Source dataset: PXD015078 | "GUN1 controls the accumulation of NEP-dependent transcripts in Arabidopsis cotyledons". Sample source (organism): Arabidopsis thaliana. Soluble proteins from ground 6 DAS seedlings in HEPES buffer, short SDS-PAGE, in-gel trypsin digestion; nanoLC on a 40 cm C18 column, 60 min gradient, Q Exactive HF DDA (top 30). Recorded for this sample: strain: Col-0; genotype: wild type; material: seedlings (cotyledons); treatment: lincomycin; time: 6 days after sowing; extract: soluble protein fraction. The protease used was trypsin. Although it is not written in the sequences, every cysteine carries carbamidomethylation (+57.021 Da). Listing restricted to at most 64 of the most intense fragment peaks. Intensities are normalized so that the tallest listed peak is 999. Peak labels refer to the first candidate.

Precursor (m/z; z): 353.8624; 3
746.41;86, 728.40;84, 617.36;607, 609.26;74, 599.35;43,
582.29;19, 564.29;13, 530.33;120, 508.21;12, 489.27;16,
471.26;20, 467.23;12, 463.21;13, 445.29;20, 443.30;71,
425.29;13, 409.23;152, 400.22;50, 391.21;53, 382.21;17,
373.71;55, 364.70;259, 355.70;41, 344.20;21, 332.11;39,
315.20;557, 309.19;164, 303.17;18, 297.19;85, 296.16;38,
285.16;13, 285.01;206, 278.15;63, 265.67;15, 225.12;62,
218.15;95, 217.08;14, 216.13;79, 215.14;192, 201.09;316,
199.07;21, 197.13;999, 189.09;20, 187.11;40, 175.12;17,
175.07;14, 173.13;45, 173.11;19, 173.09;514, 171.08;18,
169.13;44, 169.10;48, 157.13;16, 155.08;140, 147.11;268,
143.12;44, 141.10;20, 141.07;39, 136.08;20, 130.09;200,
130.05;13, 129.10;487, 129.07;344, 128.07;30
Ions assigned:
y1-18: 129.10
y1-17: 130.09
internal-PA-28: 141.10
y1: 147.11
internal-PA: 169.10
internal-AE-28: 173.09
internal-SS: 175.07
internal-ES-28: 189.09
internal-ES-18: 199.07
internal-AE: 201.09
a2: 215.14
internal-SK: 216.13
internal-ES: 217.08
y2: 218.15
b2-18: 225.12
y5^2: 265.67
internal-SSK-18: 285.16
b3-18: 296.16
y3-18: 297.19
internal-SSK: 303.17
y6^2: 309.19
y3: 315.20
y7-18^2: 364.70
y7^2: 373.71
y8-18^2: 400.22
y8^2: 409.23
y4-18: 425.29
y4: 443.30
y5: 530.33
y6-18: 599.35
y6: 617.36
y7-18: 728.40
y7: 746.41
Sequences that fit:
  EIAESSKPAK, probability 99%
PTMs: none | Chemical formula: C45H78N12O17 | Calculated monoisotopic mass: 1058.5608 Da | Mass error: +4.3 ppm | Explained intensity: 66% | Bonds covered: 8 of 9 | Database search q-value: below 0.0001 | Residues whose order the peaks leave open: E1-I2